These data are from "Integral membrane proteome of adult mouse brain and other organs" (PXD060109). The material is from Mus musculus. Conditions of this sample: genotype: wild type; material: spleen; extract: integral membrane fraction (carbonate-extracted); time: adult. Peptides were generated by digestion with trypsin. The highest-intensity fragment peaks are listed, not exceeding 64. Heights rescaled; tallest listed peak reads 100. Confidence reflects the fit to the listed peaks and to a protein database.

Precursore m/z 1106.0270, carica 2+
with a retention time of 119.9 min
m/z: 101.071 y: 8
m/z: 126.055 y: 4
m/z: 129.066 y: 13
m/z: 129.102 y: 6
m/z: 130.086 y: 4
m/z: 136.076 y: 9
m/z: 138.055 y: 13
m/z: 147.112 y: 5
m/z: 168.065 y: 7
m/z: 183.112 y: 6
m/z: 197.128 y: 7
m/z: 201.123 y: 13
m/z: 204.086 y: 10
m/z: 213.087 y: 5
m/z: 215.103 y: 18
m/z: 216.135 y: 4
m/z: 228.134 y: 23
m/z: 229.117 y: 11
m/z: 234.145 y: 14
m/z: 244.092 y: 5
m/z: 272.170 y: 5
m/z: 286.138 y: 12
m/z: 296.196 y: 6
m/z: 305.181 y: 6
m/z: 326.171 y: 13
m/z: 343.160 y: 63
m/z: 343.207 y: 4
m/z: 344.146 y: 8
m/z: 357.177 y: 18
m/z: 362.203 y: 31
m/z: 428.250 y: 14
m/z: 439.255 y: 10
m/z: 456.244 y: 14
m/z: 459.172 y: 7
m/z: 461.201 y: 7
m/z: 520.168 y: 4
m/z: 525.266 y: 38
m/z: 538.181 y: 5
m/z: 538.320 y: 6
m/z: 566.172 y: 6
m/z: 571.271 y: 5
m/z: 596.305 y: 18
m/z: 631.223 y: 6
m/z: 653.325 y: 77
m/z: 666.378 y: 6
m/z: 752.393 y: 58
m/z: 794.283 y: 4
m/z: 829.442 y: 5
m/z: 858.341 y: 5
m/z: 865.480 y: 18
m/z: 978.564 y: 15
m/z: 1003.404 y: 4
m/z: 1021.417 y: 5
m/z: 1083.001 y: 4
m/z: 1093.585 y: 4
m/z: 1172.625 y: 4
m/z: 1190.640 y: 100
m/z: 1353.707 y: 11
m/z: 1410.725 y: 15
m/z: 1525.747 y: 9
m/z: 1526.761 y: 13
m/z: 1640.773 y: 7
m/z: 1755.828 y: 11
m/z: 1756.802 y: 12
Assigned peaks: y_1 = 147.11, y_2 = 234.15, y_3 = 305.18, y_4 = 362.20, y_5 = 525.27, y_6 = 596.31, y_7 = 653.33, y_8 = 752.39, y_9 = 865.48, y_10 = 978.56, y_11 = 1093.59, y_12 = 1190.64, y_13 = 1353.71, y_14 = 1410.73, y_15 = 1525.75, y_16 = 1640.77, y_17 = 1755.83, b_2 = 129.07, b_3 = 228.13, b_4 = 343.16, b_5 = 456.24, b_6 = 571.27, b_9 = 858.34, b_10 = 1021.42, y_1-H2O = 129.10, y_1-NH3 = 130.09, y_2-H2O = 216.14, y_12-H2O = 1172.63, b_10-H2O = 1003.40, a_2 = 101.07, a_5 = 428.25, DI-CO internal = 201.12, PD internal = 213.09, VD internal = 215.10, DI internal = 229.12, AVD internal = 286.14, PDL internal = 326.17, DID internal = 344.15, PDLI internal = 439.26, DIDD internal = 459.17, PDLIV internal = 538.32, imm(Y) = 136.08, y_15 13C = 1526.76
Sequence: GAVDIDDN(+0.98)GYPDLIVGAYGASK - high
Mods: deamidation on N8; Molecular formula: C97H147N23O36; Theoretical neutral mass: 2210.0379 Da; Share of listed intensity explained: 83%; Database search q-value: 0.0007